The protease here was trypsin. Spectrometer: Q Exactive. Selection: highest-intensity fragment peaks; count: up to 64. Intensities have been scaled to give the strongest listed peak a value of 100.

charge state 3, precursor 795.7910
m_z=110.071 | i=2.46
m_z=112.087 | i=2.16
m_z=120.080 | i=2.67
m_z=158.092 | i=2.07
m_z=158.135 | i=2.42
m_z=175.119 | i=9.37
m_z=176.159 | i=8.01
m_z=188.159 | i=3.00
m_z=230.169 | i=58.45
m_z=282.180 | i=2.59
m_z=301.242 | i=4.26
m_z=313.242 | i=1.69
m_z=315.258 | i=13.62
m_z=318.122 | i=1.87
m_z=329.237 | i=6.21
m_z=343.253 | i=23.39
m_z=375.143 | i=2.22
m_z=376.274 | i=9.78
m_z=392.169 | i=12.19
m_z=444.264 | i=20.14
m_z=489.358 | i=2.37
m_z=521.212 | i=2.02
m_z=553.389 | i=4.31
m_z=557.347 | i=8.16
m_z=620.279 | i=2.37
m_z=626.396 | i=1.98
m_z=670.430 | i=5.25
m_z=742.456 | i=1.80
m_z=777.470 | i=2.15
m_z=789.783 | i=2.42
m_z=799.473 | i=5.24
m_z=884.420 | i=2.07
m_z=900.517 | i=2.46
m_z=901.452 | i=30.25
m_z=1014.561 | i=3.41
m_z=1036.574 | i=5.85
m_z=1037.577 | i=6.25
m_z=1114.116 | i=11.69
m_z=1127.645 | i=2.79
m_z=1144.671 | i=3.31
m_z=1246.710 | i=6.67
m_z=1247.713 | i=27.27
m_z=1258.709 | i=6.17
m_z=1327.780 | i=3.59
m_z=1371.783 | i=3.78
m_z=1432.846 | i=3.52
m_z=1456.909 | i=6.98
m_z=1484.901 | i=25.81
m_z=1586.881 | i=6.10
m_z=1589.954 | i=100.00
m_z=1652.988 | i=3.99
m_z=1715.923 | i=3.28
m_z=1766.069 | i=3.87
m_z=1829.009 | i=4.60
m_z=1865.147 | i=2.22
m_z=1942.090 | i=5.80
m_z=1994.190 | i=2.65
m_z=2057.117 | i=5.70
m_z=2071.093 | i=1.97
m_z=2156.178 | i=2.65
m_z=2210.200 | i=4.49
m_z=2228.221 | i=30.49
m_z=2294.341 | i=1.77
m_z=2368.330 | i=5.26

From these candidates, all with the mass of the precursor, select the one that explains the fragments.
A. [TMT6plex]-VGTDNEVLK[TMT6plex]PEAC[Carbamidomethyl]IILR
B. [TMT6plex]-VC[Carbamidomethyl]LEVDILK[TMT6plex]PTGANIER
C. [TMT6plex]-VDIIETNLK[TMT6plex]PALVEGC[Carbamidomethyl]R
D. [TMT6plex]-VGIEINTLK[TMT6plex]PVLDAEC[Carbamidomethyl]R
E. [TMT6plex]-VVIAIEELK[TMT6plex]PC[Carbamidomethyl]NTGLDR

Option C.

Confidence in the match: almost certain
Labelled peaks:
- 112.09: Imm-R-NH3
- 158.09: y1-NH3
- 175.12: y1
- 230.17: cleaved tag
- 282.18: internal PAL
- 301.24: a1
- 318.12: y2-NH3
- 329.24: b1
- 375.14: y3-NH3
- 392.17: y3
- 444.26: b2
- 521.21: y4
- 557.35: b3
- 620.28: y5
- 670.43: b4
- 789.78: prec-H2O+++
- 799.47: b5
- 884.42: y8-NH3
- 900.52: b6
- 901.45: y8
- 1014.56: b7
- 1127.65: b8
- 1258.71: y9
- 1371.78: y10
- 1456.91: a9
- 1484.90: b9
- 1586.88: y12
- 1652.99: b11
- 1715.92: y13
- 1766.07: b12
- 1829.01: y14
- 1865.15: b13
- 1942.09: y15
- 1994.19: b14
- 2057.12: y16